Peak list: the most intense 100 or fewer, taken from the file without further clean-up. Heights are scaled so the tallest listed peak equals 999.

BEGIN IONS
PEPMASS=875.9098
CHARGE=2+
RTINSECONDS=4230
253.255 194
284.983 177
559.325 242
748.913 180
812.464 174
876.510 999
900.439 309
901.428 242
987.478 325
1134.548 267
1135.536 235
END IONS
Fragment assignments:
559.33  y5
900.44  y8
987.48  y9
1134.55  y10
Sequence: VSTEAEFSPEDSPSIR
Conf.: probable, 90%
Formula: C74H115N19O30
Calculated mass: 1749.8057 Da
Precursor error: -0.4 ppm
Explained intensity: 34%
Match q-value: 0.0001
Source protein: Phosphoinositide 3-kinase adapter protein 1 (Pik3ap1, Q9EQ32)
Position in protein: 207-222
Protein's organism: Mus musculus

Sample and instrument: Origin (species): Mus musculus. Proteolysis: trypsin. MS/MS on Orbitrap Exploris 480, fragmentation by HCD.